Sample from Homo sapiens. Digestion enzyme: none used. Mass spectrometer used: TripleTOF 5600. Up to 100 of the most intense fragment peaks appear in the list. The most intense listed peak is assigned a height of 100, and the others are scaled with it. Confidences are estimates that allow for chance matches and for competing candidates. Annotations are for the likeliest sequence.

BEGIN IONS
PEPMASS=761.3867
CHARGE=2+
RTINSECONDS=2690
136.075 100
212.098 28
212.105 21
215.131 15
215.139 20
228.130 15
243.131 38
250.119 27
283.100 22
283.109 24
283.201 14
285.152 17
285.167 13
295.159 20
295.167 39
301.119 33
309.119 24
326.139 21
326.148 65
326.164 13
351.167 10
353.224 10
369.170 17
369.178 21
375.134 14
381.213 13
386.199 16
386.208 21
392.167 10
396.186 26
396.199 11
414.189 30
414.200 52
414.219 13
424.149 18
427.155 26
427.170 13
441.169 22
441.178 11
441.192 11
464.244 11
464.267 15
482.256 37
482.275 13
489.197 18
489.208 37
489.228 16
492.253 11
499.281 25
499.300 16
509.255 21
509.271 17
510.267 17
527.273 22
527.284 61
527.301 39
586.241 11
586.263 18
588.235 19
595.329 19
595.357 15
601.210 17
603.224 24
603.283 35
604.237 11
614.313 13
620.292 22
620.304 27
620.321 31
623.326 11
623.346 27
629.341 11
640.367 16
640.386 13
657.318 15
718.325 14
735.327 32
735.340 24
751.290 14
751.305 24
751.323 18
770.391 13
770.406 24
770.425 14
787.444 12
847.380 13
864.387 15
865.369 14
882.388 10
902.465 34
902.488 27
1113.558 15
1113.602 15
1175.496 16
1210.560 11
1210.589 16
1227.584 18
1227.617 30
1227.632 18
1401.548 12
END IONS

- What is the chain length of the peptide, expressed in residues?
  Its length is 13 residues.

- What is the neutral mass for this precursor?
  1520.759 Da. Working: subtract the proton mass 1.00728 from the m/z, then multiply by 2.

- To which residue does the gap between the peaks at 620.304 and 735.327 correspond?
  Subtraction gives 115.023, which matches the residue mass of aspartate (D) (115.027).

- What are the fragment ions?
  - 295.167: y2
- 620.304: y5
- 735.327: y6
- 882.388: y7
- 243.131: b2
- 414.200: b4
- 527.284: b5
- 640.367: b6
- 787.444: b7
- 902.465: b8
- 1113.558: b10
- 1227.584: b11
- 603.283: y5-NH3
- 718.325: y6-NH3
- 864.387: y7-H2O
- 865.369: y7-NH3
- 396.186: b4-H2O
- 509.271: b5-H2O
- 510.267: b5-NH3
- 623.346: b6-NH3
- 770.406: b7-NH3
- 1210.560: b11-NH3
- 215.139: a2
- 386.208: a4
- 499.281: a5
- 283.100: int. EGN-H2O
- 285.152: int. GNL
- 301.119: int. EGN
- 326.148: int. PNN
- 441.169: int. DPNN
- 489.208: int. PNNY
- 136.075: imm. Y

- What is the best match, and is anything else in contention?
  IEGNLIFDPNNYL
P(correct): 99%